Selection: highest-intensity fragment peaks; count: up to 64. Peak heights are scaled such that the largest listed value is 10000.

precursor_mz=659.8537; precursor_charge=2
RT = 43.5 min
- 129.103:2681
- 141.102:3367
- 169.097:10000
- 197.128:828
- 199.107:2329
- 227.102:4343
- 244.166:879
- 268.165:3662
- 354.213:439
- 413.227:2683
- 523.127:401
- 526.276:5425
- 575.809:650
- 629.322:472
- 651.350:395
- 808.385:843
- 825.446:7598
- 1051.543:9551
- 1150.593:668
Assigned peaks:
- y2, 244.166
- y5, 629.322
- y7, 825.446
- y7++, 413.227
- y9, 1051.543
- y9++, 526.276
- y10++, 575.809
- b2, 169.097
- b3, 268.165
- y1-H2O, 129.103
- y3-H2O, 354.213
- a2, 141.102
- internal PV, 197.128
- internal PE-CO, 199.107
- internal PE, 227.102
Proposed sequence: APVPEPVQEQPK
Est. probability: 0.90
Modifications: none
Calculated monoisotopic mass: 1317.6929 Da
Mass error: -0.0 ppm
Share of listed intensity explained: 96%
Backbone bonds with an ion: 5 of 11
From protein: Ras GTPase-activating protein-binding protein gtbp-1 (gtbp-1, Q21351)
Residues whose order the peaks leave open: A1-P2, P4-E5, P6-V7, Q8-Q10, P11-K12

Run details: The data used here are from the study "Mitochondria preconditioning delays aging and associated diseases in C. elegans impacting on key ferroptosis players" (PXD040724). The sample was sourced from Caenorhabditis elegans. Sample details: material: whole worms; extract: tryptic digest of worm lysate. Peptides were generated by digestion with trypsin. Run on Q Exactive.